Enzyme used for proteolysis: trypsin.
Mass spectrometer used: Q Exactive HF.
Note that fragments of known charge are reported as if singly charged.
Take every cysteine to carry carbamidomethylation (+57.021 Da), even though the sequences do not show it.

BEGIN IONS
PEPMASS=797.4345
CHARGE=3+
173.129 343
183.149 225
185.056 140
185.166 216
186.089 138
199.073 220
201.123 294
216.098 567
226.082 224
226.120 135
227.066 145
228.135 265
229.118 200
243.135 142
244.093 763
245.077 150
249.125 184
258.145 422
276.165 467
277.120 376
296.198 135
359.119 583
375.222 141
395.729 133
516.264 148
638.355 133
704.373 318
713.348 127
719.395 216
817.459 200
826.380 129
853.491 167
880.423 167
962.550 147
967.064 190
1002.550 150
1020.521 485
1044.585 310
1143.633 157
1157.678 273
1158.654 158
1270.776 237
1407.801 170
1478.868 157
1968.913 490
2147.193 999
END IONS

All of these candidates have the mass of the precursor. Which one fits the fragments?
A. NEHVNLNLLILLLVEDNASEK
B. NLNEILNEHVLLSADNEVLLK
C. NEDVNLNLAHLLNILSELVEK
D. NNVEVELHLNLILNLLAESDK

Result: C, NEDVNLNLAHLLNILSELVEK. For the b and y ions, the match counts are 2 for A, 1 for B, 13 for C and 2 for D.

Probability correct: 0.99
Matched peaks:
173.129	internal LS-CO
201.123	internal LS
216.098	a2
226.082	b2-H2O
227.066	b2-NH3
228.135	internal NL
229.118	internal VE
243.135	internal EL
244.093	b2
245.077	internal ED
258.145	y2-H2O
359.119	b3
375.222	y3
704.373	y6
817.459	y7
853.491	y15++
967.064	y17++
1044.585	y9
1157.678	y10
1270.776	y11
1407.801	y12
1478.868	y13
2147.193	y19